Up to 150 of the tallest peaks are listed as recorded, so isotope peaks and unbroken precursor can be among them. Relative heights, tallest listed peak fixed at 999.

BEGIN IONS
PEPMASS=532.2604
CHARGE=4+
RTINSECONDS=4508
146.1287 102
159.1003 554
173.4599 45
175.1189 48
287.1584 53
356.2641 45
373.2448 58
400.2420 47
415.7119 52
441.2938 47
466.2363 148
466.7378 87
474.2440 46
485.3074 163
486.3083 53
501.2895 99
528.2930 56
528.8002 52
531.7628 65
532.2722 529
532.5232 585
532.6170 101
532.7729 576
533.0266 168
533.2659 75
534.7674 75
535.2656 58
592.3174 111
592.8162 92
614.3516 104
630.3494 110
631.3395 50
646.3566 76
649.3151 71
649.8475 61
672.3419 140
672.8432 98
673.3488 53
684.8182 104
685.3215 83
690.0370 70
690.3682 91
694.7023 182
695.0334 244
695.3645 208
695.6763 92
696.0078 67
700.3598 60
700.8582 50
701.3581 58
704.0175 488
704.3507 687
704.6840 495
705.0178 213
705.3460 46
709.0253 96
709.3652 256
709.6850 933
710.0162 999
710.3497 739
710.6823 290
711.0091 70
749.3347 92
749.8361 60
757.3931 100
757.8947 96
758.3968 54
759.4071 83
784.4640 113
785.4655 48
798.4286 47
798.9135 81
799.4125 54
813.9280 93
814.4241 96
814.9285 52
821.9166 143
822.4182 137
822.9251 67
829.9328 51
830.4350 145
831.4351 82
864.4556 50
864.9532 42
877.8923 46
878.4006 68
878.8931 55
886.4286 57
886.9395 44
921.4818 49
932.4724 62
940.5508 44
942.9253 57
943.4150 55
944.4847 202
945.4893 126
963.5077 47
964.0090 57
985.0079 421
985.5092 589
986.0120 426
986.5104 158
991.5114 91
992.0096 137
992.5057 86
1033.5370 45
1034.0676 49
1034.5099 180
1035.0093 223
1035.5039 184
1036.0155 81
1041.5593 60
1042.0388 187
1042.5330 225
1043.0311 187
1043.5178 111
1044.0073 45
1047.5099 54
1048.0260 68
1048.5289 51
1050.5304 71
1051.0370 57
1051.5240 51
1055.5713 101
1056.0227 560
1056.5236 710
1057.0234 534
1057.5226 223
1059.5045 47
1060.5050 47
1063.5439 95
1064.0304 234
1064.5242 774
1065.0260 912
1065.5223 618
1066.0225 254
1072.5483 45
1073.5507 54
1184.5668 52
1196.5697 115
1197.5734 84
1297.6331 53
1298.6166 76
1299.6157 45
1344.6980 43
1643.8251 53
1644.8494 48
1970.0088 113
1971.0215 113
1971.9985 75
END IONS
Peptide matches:
#1 ILEAWEANDHTQAAGGMRR (99%)
Molecular formula: C89H140N30O29S
Theoretical neutral mass: 2125.0123 Da
Precursor mass error: +0.1 ppm
Explained intensity: 11%
Cleavages seen: 9 of 18
Protein's organism: Mus musculus
Peak assignments:
z1 159.1003
y1 175.1189
c3 373.2448
z8^2 415.7119
z9^2 466.2363
z9^2+i 466.7378
z10^2 534.7674
z10^2+i 535.2656
c5 630.3494
c11^2 649.3151
z13^2 684.8182
z13^2+i 685.3215
z14^2 749.3347
z14^2+i 749.8361
c6-1 758.3968
c6 759.4071
c7 830.4350
c7+i 831.4351
z16^2 877.8923
z16^2+i 878.4006
z9+1 932.4724
c8 944.4847
c8+i 945.4893
z11+1 1184.5668
c10 1196.5697
c10+i 1197.5734
c11 1297.6331

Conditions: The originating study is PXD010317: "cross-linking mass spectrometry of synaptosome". The sample was sourced from Mus musculus. Sample conditions: run type: fraction series; strain: C57BL/6; material: hippocampus; extract: synaptosome fraction; treatment: DSSO cross-linking; fraction: SCX fraction 19. Proteins were digested with trypsin. The mass spectrometer used was LTQ Orbitrap Elite, with ETD as the fragmentation method.